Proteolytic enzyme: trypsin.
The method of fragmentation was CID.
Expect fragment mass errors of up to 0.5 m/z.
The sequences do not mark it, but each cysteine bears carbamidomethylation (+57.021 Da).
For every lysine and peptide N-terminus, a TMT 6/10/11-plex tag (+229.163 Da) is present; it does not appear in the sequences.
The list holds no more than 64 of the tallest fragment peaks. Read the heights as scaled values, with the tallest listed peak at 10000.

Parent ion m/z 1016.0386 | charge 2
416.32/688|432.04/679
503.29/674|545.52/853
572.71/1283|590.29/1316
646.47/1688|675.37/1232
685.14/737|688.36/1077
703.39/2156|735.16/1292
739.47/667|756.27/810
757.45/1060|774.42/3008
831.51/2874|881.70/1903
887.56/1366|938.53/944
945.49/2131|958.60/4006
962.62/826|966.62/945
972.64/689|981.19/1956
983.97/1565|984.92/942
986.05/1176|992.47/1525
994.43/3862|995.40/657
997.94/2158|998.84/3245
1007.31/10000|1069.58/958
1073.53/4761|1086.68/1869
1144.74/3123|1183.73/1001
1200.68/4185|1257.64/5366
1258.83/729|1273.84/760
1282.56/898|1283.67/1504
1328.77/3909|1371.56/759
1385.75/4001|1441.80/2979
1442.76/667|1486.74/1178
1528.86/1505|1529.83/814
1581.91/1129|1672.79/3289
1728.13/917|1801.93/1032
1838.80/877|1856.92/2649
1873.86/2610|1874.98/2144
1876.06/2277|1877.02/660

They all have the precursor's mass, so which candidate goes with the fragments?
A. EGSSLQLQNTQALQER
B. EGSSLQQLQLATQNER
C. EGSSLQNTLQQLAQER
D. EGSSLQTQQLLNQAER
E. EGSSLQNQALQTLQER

Choose E, EGSSLQNQALQTLQER. Count the b and y ions that match: 15 for A, 12 for B, 15 for C, 12 for D and 25 for E.

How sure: 99%
Marked peaks: 416.32 [b2], 503.29 [b3], 545.52 [y4], 590.29 [b4], 646.47 [y5], 675.37 [a5], 703.39 [b5], 757.45 [y6-NH3], 774.42 [y6], 831.51 [b6], 887.56 [y7], 945.49 [b7], 958.60 [y8], 1007.31 [p-H2O²⁺], 1069.58 [y9-NH3], 1073.53 [b8], 1086.68 [y9], 1144.74 [b9], 1200.68 [y10], 1257.64 [b10], 1258.83 [b10 iso1], 1328.77 [y11], 1385.75 [b11], 1441.80 [y12], 1442.76 [y12 iso1], 1486.74 [b12], 1528.86 [y13], 1529.83 [y13 iso1], 1581.91 [b13-H2O], 1672.79 [y15], 1856.92 [b15]